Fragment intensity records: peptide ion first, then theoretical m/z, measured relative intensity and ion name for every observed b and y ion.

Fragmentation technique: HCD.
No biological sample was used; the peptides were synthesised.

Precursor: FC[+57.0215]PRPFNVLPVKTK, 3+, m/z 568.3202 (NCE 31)
ion at 147.113, 4 = y1
ion at 248.160, 7 = y2
ion at 286.692, 7 = y5++
ion at 308.106, 21 = b2
ion at 343.234, 2 = y6++
ion at 376.255, 6 = y3
ion at 460.216, 9 = b7++
ion at 475.324, 2 = y4
ion at 509.750, 9 = b8++
ion at 561.260, 1 = b4
ion at 566.292, 1 = b9++
ion at 572.377, 50 = y5
ion at 649.901, 1 = y11++
ion at 685.461, 7 = y6
ion at 698.427, 100 = y12++
ion at 778.443, 7 = y13++
ion at 784.529, 1 = y7
ion at 805.381, 1 = b6
ion at 898.572, 1 = y8
ion at 919.424, 12 = b7
ion at 1018.493, 13 = b8
ion at 1131.577, 2 = b9
ion at 1142.693, 2 = y10

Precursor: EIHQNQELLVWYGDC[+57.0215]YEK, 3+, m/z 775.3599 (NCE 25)
ion at 147.113, 35 = y1
ion at 440.201, 15 = b7++
ion at 496.743, 21 = b8++
ion at 553.285, 36 = b9++
ion at 560.724, 12 = y8++
ion at 602.820, 19 = b10++
ion at 695.859, 13 = b11++
ion at 771.298, 100 = y6
ion at 934.361, 88 = y7
ion at 992.480, 64 = b8
ion at 1105.564, 67 = b9
ion at 1120.440, 98 = y8
ion at 1204.632, 66 = b10
ion at 1219.509, 39 = y9

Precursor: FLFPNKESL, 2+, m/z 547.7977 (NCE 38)
ion at 132.102, 23 = y1
ion at 219.134, 14 = y2
ion at 261.160, 100 = b2
ion at 344.187, 30 = y6++
ion at 348.177, 2 = y3
ion at 417.721, 2 = y7++
ion at 476.271, 38 = y4
ion at 590.314, 20 = y5
ion at 687.367, 43 = y6
ion at 834.436, 8 = y7

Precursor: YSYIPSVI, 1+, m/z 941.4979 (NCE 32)
ion at 132.102, 2 = y1
ion at 231.170, 36 = y2
ion at 251.103, 32 = b2
ion at 318.202, 9 = y3
ion at 414.166, 32 = b3
ion at 415.255, 100 = y4
ion at 527.250, 4 = b4
ion at 528.339, 5 = y5

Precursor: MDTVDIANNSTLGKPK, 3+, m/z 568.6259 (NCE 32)
ion at 147.113, 7 = y1
ion at 244.166, 100 = y2
ion at 247.075, 92 = b2
ion at 271.687, 2 = y5++
ion at 322.211, 2 = y6++
ion at 348.122, 35 = b3
ion at 365.727, 3 = y7++
ion at 372.261, 9 = y3
ion at 422.748, 4 = y8++
ion at 429.282, 43 = y4
ion at 447.191, 2 = b4
ion at 479.769, 11 = y9++
ion at 515.288, 33 = y10++
ion at 542.366, 43 = y5
ion at 562.218, 12 = b5
ion at 571.830, 27 = y11++
ion at 629.344, 67 = y12++
ion at 643.414, 28 = y6
ion at 675.302, 5 = b6
ion at 678.878, 28 = y13++
ion at 729.402, 34 = y14++
ion at 730.446, 23 = y7
ion at 746.339, 2 = b7
ion at 786.915, 32 = y15++
ion at 844.489, 17 = y8
ion at 860.382, 2 = b8
ion at 958.532, 31 = y9
ion at 974.425, 1 = b9
ion at 1029.569, 46 = y10
ion at 1142.653, 8 = y11
ion at 1257.680, 19 = y12
ion at 1356.748, 1 = y13

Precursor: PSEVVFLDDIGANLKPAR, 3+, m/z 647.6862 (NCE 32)
ion at 175.119, 10 = y1
ion at 185.092, 20 = b2
ion at 314.135, 43 = b3
ion at 343.209, 57 = y3
ion at 413.203, 48 = b4
ion at 413.748, 12 = y8++
ion at 470.290, 16 = y9++
ion at 471.304, 15 = y4
ion at 512.271, 12 = b5
ion at 527.804, 10 = y10++
ion at 584.388, 7 = y5
ion at 585.317, 15 = y11++
ion at 641.859, 32 = y12++
ion at 698.431, 21 = y6
ion at 715.394, 62 = y13++
ion at 764.928, 37 = y14++
ion at 769.468, 19 = y7
ion at 826.489, 100 = y8
ion at 878.983, 10 = y16++
ion at 922.499, 16 = y17++
ion at 939.573, 37 = y9
ion at 1002.478, 13 = b9
ion at 1169.627, 26 = y11
ion at 1282.711, 10 = y12
ion at 1429.780, 9 = y13

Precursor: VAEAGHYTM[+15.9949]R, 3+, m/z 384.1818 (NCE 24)
ion at 171.113, 19 = b2
ion at 175.119, 16 = y1
ion at 362.166, 4 = y5++
ion at 390.677, 14 = y6++
ion at 426.195, 30 = y7++
ion at 490.716, 25 = y8++
ion at 526.235, 100 = y9++
ion at 586.265, 14 = y4
ion at 851.383, 5 = y7

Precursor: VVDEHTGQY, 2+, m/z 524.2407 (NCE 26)
ion at 182.081, 20 = y1
ion at 199.144, 39 = b2
ion at 310.140, 2 = y2
ion at 314.171, 3 = b3
ion at 367.161, 1 = y3
ion at 369.674, 1 = b7++
ion at 433.704, 6 = b8++
ion at 443.214, 1 = b4
ion at 468.209, 2 = y4
ion at 474.707, 3 = y8++
ion at 580.273, 2 = b5
ion at 605.268, 4 = y5
ion at 681.320, 2 = b6
ion at 734.310, 5 = y6
ion at 738.342, 3 = b7
ion at 849.337, 100 = y7
ion at 866.400, 23 = b8
ion at 948.406, 19 = y8

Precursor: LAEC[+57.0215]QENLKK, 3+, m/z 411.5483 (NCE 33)
ion at 147.113, 100 = y1
ion at 185.128, 57 = b2
ion at 275.208, 53 = y2
ion at 388.292, 20 = y3
ion at 460.237, 74 = y7++
ion at 502.335, 33 = y4
ion at 524.758, 15 = y8++
ion at 560.277, 39 = y9++
ion at 631.377, 53 = y5
ion at 759.436, 37 = y6
ion at 919.467, 80 = y7

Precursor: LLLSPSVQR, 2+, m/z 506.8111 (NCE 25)
ion at 175.119, 1 = y1
ion at 227.175, 67 = b2
ion at 293.669, 18 = y5++
ion at 303.178, 1 = y2
ion at 337.185, 3 = y6++
ion at 340.259, 13 = b3
ion at 393.727, 6 = y7++
ion at 402.246, 1 = y3
ion at 427.292, 12 = b4
ion at 450.269, 3 = y8++
ion at 489.278, 2 = y4
ion at 586.331, 61 = y5
ion at 673.363, 62 = y6
ion at 786.447, 100 = y7
ion at 899.531, 5 = y8

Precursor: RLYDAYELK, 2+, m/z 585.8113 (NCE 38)
ion at 147.113, 53 = y1
ion at 260.197, 31 = y2
ion at 270.192, 3 = b2
ion at 389.239, 2 = y3
ion at 433.256, 5 = b3
ion at 548.283, 83 = b4
ion at 552.303, 1 = y4
ion at 619.320, 72 = b5
ion at 623.340, 3 = y5
ion at 738.367, 2 = y6
ion at 782.383, 61 = b6
ion at 911.426, 100 = b7
ion at 1024.510, 7 = b8

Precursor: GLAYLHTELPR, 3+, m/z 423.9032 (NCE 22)
ion at 171.113, 13 = b2
ion at 175.119, 1 = y1
ion at 242.150, 2 = b3
ion at 272.172, 1 = y2
ion at 308.177, 1 = y5++
ion at 376.706, 10 = y6++
ion at 385.256, 1 = y3
ion at 433.248, 9 = y7++
ion at 514.298, 2 = y4
ion at 514.780, 15 = y8++
ion at 550.298, 100 = y9++
ion at 606.840, 1 = y10++
ion at 615.346, 6 = y5
ion at 752.405, 3 = y6
ion at 865.489, 1 = y7

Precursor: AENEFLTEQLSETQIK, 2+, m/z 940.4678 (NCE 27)
ion at 147.113, 7 = y1
ion at 201.087, 9 = b2
ion at 260.197, 8 = y2
ion at 315.130, 13 = b3
ion at 388.255, 8 = y3
ion at 444.173, 21 = b4
ion at 489.303, 21 = y4
ion at 591.241, 20 = b5
ion at 618.346, 11 = y5
ion at 704.325, 12 = b6
ion at 705.378, 43 = y6
ion at 718.885, 1 = y12++
ion at 805.373, 6 = b7
ion at 818.462, 25 = y7
ion at 934.415, 4 = b8
ion at 946.520, 28 = y8
ion at 1062.474, 5 = b9
ion at 1075.563, 42 = y9
ion at 1175.558, 5 = b10
ion at 1176.611, 100 = y10
ion at 1289.695, 64 = y11
ion at 1436.763, 34 = y12
ion at 1565.806, 6 = y13
ion at 1679.849, 3 = y14
ion at 1733.823, 1 = b15

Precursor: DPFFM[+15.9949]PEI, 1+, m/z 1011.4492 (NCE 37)
ion at 213.087, 47 = b2
ion at 358.197, 30 = y3
ion at 360.155, 100 = b3
ion at 505.233, 8 = y4
ion at 507.224, 18 = b4